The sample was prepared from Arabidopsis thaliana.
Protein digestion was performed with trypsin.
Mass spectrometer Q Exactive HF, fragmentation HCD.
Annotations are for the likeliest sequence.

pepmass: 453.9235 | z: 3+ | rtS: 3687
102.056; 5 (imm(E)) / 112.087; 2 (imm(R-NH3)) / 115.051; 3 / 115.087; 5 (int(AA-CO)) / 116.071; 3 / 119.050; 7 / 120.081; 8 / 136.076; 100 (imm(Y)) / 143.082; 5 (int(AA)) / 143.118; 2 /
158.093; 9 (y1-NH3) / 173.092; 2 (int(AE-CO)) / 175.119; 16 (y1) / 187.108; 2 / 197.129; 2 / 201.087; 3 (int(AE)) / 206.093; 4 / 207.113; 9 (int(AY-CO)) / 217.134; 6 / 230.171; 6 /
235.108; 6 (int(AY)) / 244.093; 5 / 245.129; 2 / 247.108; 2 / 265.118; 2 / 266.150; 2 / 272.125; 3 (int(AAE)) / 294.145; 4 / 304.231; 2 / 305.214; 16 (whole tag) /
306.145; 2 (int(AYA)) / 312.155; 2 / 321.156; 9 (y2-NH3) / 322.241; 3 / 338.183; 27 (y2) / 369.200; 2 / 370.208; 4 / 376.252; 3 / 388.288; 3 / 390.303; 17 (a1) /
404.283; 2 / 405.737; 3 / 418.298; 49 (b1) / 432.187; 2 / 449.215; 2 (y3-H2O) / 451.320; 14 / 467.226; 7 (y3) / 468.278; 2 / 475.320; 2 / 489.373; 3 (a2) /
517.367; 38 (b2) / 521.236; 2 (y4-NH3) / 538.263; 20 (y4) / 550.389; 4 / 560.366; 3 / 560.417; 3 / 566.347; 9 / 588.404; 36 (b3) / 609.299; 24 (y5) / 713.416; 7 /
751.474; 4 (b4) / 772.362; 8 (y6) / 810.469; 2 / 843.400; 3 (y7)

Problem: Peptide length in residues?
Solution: It contains 9 residues.

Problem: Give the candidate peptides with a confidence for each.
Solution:
- [TMTpro]-IVAYAAEYR (prob. 0.99)

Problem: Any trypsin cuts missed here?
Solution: Missed sites: 0.